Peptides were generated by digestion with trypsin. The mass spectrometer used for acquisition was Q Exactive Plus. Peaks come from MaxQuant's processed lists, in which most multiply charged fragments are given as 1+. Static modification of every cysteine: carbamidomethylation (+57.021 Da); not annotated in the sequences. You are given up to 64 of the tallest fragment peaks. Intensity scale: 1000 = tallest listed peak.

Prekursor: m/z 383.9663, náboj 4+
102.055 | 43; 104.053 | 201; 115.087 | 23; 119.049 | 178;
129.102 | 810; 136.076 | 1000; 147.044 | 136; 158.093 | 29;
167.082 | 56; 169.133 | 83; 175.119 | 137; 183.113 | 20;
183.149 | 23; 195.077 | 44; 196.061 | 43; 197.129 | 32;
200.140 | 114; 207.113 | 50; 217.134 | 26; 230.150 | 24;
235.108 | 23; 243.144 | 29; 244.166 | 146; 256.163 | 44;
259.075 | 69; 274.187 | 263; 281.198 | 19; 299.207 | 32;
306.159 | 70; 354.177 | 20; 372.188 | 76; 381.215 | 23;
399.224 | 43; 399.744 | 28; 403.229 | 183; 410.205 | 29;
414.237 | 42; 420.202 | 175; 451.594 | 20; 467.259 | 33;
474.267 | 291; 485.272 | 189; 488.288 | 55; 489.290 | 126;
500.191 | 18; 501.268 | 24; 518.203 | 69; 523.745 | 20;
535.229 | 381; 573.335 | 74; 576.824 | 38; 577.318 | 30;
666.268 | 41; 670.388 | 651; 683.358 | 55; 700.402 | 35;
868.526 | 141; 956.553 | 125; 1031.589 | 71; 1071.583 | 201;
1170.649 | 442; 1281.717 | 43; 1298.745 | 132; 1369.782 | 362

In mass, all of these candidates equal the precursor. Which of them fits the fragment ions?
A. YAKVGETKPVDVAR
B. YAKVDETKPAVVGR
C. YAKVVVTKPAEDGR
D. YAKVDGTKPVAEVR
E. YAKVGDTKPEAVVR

The answer is D. b and y ions matched to peaks: 6 for A, 7 for B, 6 for C, 13 for D and 10 for E.

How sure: high
Peak annotations: E immonium (102.055) | Y immonium (136.076) | y1-NH3 (158.093) | internal PV-CO (169.133) | y1 (175.119) | internal PV (197.129) | internal AK (200.140) | a2 (207.113) | internal TK (230.150) | b2 (235.108) | y2 (274.187) | internal AKV (299.207) | internal VAEV (399.224) | y7²⁺ (399.744) | y3 (403.229) | internal AKVD (414.237) | y4 (474.267) | y5 (573.335) | y11-H2O²⁺ (576.824) | y11-NH3²⁺ (577.318) | y6 (670.388) | y9 (956.553) | y10 (1071.583) | y11 (1170.649) | y12-NH3 (1281.717) | y12 (1298.745) | y13 (1369.782)